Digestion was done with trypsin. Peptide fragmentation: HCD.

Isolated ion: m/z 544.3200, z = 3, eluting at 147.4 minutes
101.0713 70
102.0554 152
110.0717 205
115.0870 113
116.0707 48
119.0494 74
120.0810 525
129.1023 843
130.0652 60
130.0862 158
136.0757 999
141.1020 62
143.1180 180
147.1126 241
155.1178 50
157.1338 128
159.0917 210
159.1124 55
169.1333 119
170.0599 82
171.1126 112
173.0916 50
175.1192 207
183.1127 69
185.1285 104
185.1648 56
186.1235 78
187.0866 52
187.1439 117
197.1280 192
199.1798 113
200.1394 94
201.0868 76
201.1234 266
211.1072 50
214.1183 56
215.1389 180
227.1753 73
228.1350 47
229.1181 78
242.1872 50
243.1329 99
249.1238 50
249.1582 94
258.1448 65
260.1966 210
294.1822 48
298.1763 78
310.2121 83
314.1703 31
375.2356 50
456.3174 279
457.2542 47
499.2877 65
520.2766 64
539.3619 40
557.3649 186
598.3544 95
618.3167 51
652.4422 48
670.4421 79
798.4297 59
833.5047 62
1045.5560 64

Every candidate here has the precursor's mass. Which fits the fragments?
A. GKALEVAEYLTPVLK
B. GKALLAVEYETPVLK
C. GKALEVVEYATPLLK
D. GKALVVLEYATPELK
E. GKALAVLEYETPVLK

Best fit: A
Per candidate, the matched b and y ions number 10 for A, 5 for B, 6 for C, 3 for D and 5 for E.

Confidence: very high
Annotation:
mz,ion
147.1126,y1
260.1966,y2
456.3174,y4
557.3649,y5
670.4421,y6
833.5047,y7
186.1235,b2
499.2877,b5
598.3544,b6
798.4297,b8
129.1023,y1-H2O
130.0862,y1-NH3
242.1872,y2-H2O
652.4422,y6-H2O
120.0810,b3-H2O++
298.1763,int(TPV)
310.2121,int(PVL)
314.1703,int(ALE)
102.0554,imm(E)
136.0757,imm(Y)